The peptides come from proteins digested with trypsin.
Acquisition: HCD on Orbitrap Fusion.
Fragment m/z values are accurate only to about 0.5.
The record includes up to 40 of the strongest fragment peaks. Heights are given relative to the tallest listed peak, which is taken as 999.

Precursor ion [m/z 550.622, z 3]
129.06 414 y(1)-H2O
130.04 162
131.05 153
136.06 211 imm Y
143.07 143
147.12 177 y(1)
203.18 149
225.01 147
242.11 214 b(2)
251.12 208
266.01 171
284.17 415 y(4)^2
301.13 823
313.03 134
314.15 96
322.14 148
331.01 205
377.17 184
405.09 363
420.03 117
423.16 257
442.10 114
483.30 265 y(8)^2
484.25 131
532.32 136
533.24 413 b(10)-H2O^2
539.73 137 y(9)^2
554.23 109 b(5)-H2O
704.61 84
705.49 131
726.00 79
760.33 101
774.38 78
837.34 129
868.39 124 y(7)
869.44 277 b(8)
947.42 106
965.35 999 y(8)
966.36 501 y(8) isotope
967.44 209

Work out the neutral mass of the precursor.
1648.844 Da [(m/z − 1.00728) × 3].

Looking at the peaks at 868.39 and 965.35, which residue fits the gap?
The peaks are 96.96 apart, matching proline (P) with residue mass 97.05.

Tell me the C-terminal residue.
The residue is lysine (K).

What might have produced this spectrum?
LQDSQIPSVDRTYK (very high)